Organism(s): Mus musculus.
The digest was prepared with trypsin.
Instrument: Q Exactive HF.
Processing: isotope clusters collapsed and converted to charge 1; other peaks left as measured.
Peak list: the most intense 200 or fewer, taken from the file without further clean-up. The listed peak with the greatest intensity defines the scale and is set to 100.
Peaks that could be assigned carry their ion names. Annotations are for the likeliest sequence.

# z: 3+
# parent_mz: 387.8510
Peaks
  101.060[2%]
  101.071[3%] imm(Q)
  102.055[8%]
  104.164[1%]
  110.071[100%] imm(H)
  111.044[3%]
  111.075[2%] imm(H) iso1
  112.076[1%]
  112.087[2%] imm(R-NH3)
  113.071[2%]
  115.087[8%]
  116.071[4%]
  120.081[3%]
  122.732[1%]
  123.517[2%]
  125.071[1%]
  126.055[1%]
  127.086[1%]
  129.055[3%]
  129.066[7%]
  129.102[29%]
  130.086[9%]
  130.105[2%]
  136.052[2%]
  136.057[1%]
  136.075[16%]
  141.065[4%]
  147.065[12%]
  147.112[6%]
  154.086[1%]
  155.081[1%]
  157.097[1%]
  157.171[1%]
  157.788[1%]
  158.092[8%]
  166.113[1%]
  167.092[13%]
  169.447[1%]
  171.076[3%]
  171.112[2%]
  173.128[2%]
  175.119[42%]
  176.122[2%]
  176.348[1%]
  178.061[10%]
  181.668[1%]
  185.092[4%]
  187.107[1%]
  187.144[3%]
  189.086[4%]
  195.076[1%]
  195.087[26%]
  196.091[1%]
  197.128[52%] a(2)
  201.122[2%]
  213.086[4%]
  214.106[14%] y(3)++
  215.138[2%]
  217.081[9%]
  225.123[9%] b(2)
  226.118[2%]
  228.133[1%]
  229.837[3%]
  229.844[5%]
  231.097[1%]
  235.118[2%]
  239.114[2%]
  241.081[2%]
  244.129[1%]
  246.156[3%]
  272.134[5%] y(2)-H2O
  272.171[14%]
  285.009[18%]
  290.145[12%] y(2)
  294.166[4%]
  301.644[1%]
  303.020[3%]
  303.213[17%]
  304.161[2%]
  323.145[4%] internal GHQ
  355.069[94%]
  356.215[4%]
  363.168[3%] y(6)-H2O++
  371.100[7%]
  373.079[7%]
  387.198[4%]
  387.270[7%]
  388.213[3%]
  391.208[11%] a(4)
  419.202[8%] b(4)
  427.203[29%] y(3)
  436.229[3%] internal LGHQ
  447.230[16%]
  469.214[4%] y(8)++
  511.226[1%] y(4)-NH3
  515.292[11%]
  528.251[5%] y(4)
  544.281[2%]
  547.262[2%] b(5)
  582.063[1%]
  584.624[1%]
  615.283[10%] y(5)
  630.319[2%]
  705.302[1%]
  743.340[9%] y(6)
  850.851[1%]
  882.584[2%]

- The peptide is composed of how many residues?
  Its length is 10 residues.

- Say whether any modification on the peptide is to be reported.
  Yes, the peptide bears cyclisation to pyroglutamate on the N-terminus.

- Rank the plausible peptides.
  1) [Gln->pyro-Glu]-QLGHQSTHRD | firm, 99%

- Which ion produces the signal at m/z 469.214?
  At m/z 469.214: y(8)++, corresponding to the last 8 residues (GHQSTHRD), charge 2+.

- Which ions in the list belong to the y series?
  y2, y3, y4, y5, y6 and y8.